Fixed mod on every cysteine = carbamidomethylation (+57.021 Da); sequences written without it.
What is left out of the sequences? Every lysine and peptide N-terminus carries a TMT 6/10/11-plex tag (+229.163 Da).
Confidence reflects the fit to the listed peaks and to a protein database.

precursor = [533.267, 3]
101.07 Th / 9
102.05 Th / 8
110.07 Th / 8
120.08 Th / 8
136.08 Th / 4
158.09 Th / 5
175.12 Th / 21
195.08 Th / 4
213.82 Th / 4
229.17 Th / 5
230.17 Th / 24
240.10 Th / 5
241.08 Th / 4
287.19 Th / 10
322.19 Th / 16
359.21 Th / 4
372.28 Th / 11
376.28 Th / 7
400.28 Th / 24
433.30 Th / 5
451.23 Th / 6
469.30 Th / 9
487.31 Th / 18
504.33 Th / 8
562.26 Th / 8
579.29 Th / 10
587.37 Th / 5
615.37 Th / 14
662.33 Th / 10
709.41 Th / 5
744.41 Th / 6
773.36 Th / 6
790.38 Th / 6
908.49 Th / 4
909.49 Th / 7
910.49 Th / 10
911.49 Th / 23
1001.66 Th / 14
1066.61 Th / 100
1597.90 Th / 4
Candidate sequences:
1. GISQEQM(+15.99)QEFR (confident)
PTMs: oxidation on M7; Calculated monoisotopic mass: 1596.7769 Da; Order not shown by the fragments: Q6-M7
Ions assigned: immonium Q at 101.07, immonium E at 102.05, immonium F at 120.08, y1-NH3+ at 158.09, y1+ at 175.12, cleaved tag at 230.17, b1+ at 287.19, y2+ at 322.19, a2+ at 372.28, b2+ at 400.28, y3+ at 451.23, b3-H2O+ at 469.30, b3+ at 487.31, y4-NH3+ at 562.26, y4+ at 579.29, a4+ at 587.37, b4+ at 615.37, y5-CH4SO+ at 662.33, b5+ at 744.41, y6-CH4SO+ at 790.38

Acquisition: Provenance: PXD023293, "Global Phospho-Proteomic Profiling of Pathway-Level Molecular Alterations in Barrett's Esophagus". Organism of origin: Homo sapiens. Sample conditions: material: esophageal biopsy; multiplexed: Barrett's esophagus, paired adjacent normal and non-Barrett's control biopsies. Peptides were generated by digestion with trypsin. Instrument for these spectra: Q Exactive HF-X. Where isotope peaks gave a fragment's charge, it was converted to its singly charged m/z.